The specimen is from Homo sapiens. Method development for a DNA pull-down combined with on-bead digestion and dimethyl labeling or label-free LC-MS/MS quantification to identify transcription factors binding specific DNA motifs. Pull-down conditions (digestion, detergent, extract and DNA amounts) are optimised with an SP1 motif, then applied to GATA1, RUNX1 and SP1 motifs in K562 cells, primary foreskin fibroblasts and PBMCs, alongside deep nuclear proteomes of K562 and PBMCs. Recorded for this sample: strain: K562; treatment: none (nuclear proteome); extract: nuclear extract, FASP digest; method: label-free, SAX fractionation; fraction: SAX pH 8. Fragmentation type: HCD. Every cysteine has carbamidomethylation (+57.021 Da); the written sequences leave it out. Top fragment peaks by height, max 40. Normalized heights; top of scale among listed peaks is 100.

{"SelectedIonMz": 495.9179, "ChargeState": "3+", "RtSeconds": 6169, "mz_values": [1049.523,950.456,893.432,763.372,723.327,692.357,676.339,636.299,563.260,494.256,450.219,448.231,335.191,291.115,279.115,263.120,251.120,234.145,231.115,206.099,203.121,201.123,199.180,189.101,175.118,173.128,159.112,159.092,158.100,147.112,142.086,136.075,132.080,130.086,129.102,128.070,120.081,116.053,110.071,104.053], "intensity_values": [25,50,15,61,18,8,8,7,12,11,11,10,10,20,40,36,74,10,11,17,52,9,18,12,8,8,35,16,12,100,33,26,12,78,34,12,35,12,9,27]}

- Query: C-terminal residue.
  Lysine (K)

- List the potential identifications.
  KM[Oxidation]FIGGLSWDTSK (confidence 0.99)

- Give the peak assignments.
  104.05  imm(M)
120.08  imm(F)
129.10  y1-H2O
130.09  y1-NH3
147.11  y1
159.09  y3-H2O^2+
234.15  y2
335.19  y3
450.22  y4
636.30  y5
723.33  y6
893.43  y8
950.46  y9

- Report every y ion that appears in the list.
  y1, y2, y3, y4, y5, y6, y8 and y9.